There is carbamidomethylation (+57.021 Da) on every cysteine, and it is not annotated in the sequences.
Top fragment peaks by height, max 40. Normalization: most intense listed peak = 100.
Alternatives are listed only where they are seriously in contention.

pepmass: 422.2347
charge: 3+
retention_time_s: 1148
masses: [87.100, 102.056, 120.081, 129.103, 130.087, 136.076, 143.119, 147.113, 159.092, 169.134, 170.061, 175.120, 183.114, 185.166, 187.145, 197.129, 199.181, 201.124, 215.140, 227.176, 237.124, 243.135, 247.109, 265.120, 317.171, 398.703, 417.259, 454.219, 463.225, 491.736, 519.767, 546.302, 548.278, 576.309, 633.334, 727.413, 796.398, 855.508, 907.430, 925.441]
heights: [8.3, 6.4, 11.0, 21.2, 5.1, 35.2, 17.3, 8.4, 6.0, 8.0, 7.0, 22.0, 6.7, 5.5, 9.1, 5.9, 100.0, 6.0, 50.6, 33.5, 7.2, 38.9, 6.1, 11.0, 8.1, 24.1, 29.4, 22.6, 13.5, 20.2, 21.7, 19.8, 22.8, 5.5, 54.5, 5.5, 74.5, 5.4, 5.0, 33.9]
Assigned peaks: y1 (175.120) | y4 (417.259) | y5 (546.302) | y6 (633.334) | y6 2+ (317.171) | y7 (796.398) | y7 2+ (398.703) | y8 (925.441) | y8 2+ (463.225) | y9 2+ (519.767) | y10 2+ (576.309) | b2 (227.176) | y8-H2O (907.430) | y8-H2O 2+ (454.219) | a2 (199.181) | int LE-CO (215.140) | int LE (243.135) | immonium E (102.056) | immonium Y (136.076)
Match: ILLEYSEGGKR
Reliability: very high, 99%
Modified residues: none
Calculated mass: 1263.6823 Da
Observed mass: 1263.682 Da
Order not fixed by the main ion series: G8-K10

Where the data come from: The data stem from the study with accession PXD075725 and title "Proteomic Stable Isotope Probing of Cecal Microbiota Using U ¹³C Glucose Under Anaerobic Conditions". The sample: organism: mouse cecal microbiota; treatment: 100% U-13C glucose labelling; medium: deoxygenated M9 medium with 0.3 g/L sodium thioglycolate; setting: anaerobic incubation. The enzyme used for digestion was trypsin. Spectra from Orbitrap Fusion Lumos, fragmentation method HCD.